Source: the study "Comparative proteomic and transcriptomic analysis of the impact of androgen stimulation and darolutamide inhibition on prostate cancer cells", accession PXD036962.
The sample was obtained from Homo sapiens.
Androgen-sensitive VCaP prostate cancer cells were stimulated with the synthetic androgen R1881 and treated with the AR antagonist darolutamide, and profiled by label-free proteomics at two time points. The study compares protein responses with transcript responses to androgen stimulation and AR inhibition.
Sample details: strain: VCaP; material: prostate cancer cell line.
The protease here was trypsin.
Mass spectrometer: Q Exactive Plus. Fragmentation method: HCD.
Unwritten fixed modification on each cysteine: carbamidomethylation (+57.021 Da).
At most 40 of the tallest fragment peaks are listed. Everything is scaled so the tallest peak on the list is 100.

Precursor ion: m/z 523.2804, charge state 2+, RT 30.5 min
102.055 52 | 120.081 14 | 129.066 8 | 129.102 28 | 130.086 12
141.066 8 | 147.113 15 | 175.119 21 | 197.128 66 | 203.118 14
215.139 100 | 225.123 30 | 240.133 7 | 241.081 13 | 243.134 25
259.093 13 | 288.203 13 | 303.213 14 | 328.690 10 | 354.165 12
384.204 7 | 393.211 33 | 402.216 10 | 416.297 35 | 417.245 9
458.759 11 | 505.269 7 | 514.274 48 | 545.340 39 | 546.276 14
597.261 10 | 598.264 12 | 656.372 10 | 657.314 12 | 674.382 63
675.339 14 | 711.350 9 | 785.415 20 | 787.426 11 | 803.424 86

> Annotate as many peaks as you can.
147.113: y1
303.213: y2
416.297: y3
545.340: y4
674.382: y5
803.424: y6
402.216: y6(2+)
458.759: y7(2+)
243.134: b2
129.102: y1-18
130.086: y1-17
656.372: y5-18
328.690: y5-18(2+)
785.415: y6-18
393.211: y6-18(2+)
225.123: b2-18
354.165: b3-18
102.055: a1
215.139: a2
514.274: precursor-18(2+)
241.081: int(EE-18)
259.093: int(EE)

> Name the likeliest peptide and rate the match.
ELEEELRK
Certainty: 0.99

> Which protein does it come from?
C-Jun-amino-terminal kinase-interacting protein 4 (SPAG9, O60271), residues 468 to 475.

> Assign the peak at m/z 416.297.
It is y3 at m/z 416.297: the last 3 residues (LRK), charge 1+.